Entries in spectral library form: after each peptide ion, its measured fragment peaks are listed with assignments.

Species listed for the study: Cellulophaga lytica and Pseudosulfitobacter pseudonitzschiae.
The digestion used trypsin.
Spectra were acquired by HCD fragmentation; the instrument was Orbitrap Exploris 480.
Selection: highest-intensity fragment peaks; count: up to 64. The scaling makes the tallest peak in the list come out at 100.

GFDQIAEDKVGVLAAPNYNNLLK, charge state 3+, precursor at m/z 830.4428
108.395|4%
110.072|5%
120.081|11% (immonium F)
129.102|15% (y1-H2O)
136.076|11% (immonium Y)
147.112|7% (y1)
177.102|10% (a2)
185.128|5% (IA internal)
205.097|9% (b2)
244.092|11% (DQ internal)
244.128|4% (DK internal)
320.124|10% (b3)
337.151|8%
448.183|10% (b4)
487.320|4% (y4)
488.267|43% (y8²⁺)
523.787|8% (y9²⁺)
533.268|6% (a5)
543.276|5%
544.241|5% (b5-NH3)
561.269|8% (b5)
603.247|4%
616.321|6%
619.305|5%
630.315|6% (b12²⁺)
632.300|4% (b6)
685.337|4%
699.369|11%
716.332|8% (PNYNNL internal)
736.362|3%
761.343|4% (b7)
764.431|8% (y6)
795.359|4%
802.399|4%
812.448|13%
813.424|4%
820.910|4%
821.422|6%
865.473|4%
878.473|11% (y7)
879.464|3%
883.486|11%
894.421|4%
928.429|4%
954.525|8%
958.502|8% (y8-NH3)
965.033|10% (y18²⁺)
975.527|100% (y8)
979.489|4%
1037.523|3%
1041.528|6%
1046.565|26% (y9)
1078.544|3%
1103.535|5% (b10)
1117.601|21% (y10)
1130.512|4%
1130.997|5%
1154.603|3%
1160.572|10% (b11)
1230.678|11% (y11)
1231.661|7%
1259.629|13% (b12)
1386.784|5% (y13)
1387.768|3%
Assignment confidence: 99%

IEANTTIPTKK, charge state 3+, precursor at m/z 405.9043
102.055|7% (immonium E)
110.072|14%
117.066|14%
120.081|51%
129.102|100% (y1-H2O)
130.086|8% (y1-NH3)
136.076|71%
145.061|24%
147.113|25% (y1)
157.135|8%
159.077|11%
171.113|8%
173.130|8%
175.120|18%
202.084|11%
215.140|12% (a2)
221.128|8%
232.142|23%
234.147|11%
237.125|10%
237.158|9% (y4²⁺)
243.133|10% (b2)
261.166|9%
275.209|14% (y2)
276.635|10%
322.187|69%
344.203|9%
345.213|7%
372.198|32%
376.257|10% (y3)
380.695|8%
390.187|12%
404.188|41%
437.215|14%
447.213|11%
455.292|12% (y4-H2O)
463.211|10%
473.307|79% (y4)
507.269|43%
515.745|7%
516.244|9%
518.235|11%
525.265|9%
535.263|24%
552.242|64%
562.285|20%
585.309|7%
586.391|8% (y5)
594.289|14%
609.284|18%
610.314|11%
612.294|19% (b6-H2O)
626.402|16%
663.331|18%
665.300|14%
666.300|37%
667.311|8%
680.335|15%
687.444|8% (y6)
696.343|9%
697.312|44%
711.369|8%
723.330|12%
788.481|9% (y7)
Assignment confidence: 99%

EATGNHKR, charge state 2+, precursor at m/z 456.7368
102.055|4% (a1)
110.071|11% (immonium H)
112.087|2% (immonium R-NH3)
129.102|17%
130.086|5%
131.081|2%
136.076|3%
147.113|13%
155.081|7%
173.092|16% (a2)
173.129|6%
175.119|22% (y1)
183.077|6% (b2-H2O)
201.087|10% (b2)
211.145|3%
244.165|9%
266.114|2%
277.661|3% (y4²⁺)
283.143|5%
284.125|4% (b3-H2O)
296.133|5%
297.660|2% (y5-NH3²⁺)
298.672|4%
303.214|11% (y2)
306.172|8% (y5²⁺)
310.175|2%
339.180|3%
343.235|4%
347.690|8% (y6-H2O²⁺)
348.185|8% (y6-NH3²⁺)
356.696|32% (y6²⁺)
377.217|9%
383.209|4% (y7-H2O²⁺)
392.215|17% (y7²⁺)
409.219|3%
412.733|2%
429.248|3%
429.720|3%
430.214|8%
438.308|3%
438.726|20%
439.219|30%
440.274|11% (y3)
447.233|2%
447.731|100% (precursor-H2O²⁺)
484.290|3%
503.282|4%
537.288|3% (y4-NH3)
538.270|3%
554.317|8% (y4)
564.254|2%
592.251|2% (b6-H2O)
594.310|4% (y5-NH3)
611.339|26% (y5)
616.368|6%
694.336|4%
695.365|6% (y6-NH3)
703.319|2%
712.391|35% (y6)
713.403|4%
720.343|5% (b7-H2O)
738.349|4% (b7)
783.361|6%
784.339|4%
Assignment confidence: 99%

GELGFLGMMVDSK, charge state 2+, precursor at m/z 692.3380
120.081|34% (immonium F)
129.102|6% (y1-H2O)
136.076|2%
141.066|5%
147.114|3% (y1)
159.076|16% (a2)
171.113|4% (LG internal)
175.120|3%
177.102|3% (GF-CO internal)
187.072|35% (b2)
188.140|2%
193.097|5%
199.181|3%
205.098|4% (GF internal)
221.092|3%
233.165|4%
234.145|18% (y2)
244.093|5%
273.160|4%
289.118|7%
300.156|11% (b3)
318.182|18% (LGF internal)
320.110|4% (GMM internal)
329.184|4% (a4)
349.173|21% (y3)
350.133|3%
357.178|11% (b4)
375.202|4% (GFLG internal)
385.197|3%
385.256|20%
391.164|5%
402.203|10%
403.273|4%
419.176|3% (GMMV internal)
425.242|3%
448.240|17% (y4)
458.238|5%
459.225|5%
476.250|11% (a5)
486.234|4% (b5-H2O)
498.341|7%
504.248|10% (b5)
534.200|3%
569.377|11%
572.311|5%
579.279|16% (y5)
589.335|4% (a6)
599.314|4% (y11²⁺)
617.334|2% (b6)
637.291|4%
647.291|3%
683.338|4% (precursor-H2O²⁺)
710.322|11% (y6)
716.446|22%
767.344|100% (y7)
879.511|11%
880.426|64% (y8)
993.545|8%
1027.492|24% (y9)
1080.585|12%
1084.210|3%
1084.514|64% (y10)
1197.611|10% (y11)
1227.656|5%
Assignment confidence: 99%